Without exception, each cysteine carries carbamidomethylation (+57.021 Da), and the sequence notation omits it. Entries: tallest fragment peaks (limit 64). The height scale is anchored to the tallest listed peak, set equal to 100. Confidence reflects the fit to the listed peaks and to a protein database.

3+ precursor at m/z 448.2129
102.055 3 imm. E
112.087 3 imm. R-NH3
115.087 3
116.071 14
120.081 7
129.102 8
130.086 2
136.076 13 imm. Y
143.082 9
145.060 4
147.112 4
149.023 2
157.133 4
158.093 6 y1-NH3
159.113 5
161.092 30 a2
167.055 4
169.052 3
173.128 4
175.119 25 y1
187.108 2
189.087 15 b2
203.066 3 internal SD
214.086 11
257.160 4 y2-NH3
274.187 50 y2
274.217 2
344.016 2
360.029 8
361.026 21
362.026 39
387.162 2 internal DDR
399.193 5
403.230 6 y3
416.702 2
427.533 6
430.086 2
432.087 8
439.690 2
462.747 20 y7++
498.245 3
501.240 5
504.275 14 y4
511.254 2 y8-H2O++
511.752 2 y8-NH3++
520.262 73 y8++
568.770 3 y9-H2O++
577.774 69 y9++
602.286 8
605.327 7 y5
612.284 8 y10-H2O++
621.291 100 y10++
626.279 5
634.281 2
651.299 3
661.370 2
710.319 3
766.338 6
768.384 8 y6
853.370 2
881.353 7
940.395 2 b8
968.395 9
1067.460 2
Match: TSDDRYTTEVR
Conf.: very high
Formula: C54H87N17O23 | Theoretical neutral mass: 1341.6161 Da | Share of listed intensity explained: 66% | Backbone bonds with an ion: 10 of 10 | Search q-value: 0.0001 | From protein: PrpF protein (Mp_3g18680, A0AAF6B2A2) | Precursor neutral mass: 1341.617 Da | Order not fixed by the main ion series: none

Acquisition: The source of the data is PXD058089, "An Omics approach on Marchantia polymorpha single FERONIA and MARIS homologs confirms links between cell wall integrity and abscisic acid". Organism(s): Marchantia polymorpha. Digestion: trypsin. Which instrument and fragmentation? Q Exactive Plus and HCD.